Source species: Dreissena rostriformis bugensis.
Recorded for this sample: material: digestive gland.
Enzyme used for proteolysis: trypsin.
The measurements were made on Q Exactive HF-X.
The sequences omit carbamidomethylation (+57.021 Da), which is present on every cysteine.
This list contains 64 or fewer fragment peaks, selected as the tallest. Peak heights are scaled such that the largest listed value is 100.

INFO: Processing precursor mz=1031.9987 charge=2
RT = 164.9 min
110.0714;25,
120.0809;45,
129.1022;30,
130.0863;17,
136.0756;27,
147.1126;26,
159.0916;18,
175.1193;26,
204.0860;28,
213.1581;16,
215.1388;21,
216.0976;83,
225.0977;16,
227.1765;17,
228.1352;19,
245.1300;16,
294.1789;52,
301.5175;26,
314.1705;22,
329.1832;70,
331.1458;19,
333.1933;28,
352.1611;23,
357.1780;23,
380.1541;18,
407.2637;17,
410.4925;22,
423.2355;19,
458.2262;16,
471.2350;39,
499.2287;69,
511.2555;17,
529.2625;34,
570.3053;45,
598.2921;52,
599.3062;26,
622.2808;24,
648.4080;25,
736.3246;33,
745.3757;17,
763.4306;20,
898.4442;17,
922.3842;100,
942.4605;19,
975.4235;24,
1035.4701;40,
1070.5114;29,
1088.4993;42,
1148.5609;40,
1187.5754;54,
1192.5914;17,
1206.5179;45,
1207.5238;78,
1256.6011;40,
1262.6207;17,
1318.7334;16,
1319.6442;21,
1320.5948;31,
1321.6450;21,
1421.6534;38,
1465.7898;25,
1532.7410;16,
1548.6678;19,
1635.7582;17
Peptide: NTLEAICLLLGENSSDWK
Est. probability: 0.90
Calculated monoisotopic mass: 2062.0041 Da; Error: -10.3 ppm; Explained intensity: 33%; Cleavages seen: 12 of 17; Source protein: Dynein heavy chain, cytoplasmic (DPMN_093307, A0A9D4R1R3); Residues: 3534-3551; Precursor neutral mass: 2061.983 Da; Order taken from the database: N1-T2, C7-L8, G11-E12, S14-D16
Peak assignments: 129.10 -> y1-H2O | 130.09 -> y1-NH3 | 147.11 -> y1 | 159.09 -> immonium W | 216.10 -> b2 | 314.17 -> internal LEA | 329.18 -> b3 | 333.19 -> y2 | 458.23 -> b4 | 511.26 -> b5-H2O | 529.26 -> b5 | 622.28 -> y5 | 736.32 -> y6 | 898.44 -> b8-NH3 | 922.38 -> y8 | 1035.47 -> y9 | 1148.56 -> y10 | 1421.65 -> y12